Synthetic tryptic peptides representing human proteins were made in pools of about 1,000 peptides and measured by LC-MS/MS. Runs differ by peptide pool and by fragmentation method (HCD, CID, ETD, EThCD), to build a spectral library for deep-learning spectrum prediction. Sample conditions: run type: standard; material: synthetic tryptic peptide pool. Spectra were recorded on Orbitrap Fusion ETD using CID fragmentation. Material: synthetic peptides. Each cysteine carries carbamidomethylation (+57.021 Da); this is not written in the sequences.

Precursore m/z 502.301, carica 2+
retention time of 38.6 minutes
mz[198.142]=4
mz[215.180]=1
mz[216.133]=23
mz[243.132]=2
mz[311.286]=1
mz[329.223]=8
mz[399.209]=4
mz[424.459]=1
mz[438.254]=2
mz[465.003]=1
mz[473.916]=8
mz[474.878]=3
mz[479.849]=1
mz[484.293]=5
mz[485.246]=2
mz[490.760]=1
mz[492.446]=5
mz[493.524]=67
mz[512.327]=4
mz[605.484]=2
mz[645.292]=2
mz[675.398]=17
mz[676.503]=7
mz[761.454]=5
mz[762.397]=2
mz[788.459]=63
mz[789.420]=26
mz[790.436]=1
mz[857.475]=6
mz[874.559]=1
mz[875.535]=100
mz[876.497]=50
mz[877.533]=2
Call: LERLYLS[Dehydrated]K (leaning)
Measured neutral mass: 1002.587 Da
Interpreted peaks: 788.459 -> b6, 216.133 -> y2, 329.223 -> y3, 857.475 -> b7, 761.454 -> y6, 512.327 -> b4, 243.132 -> b2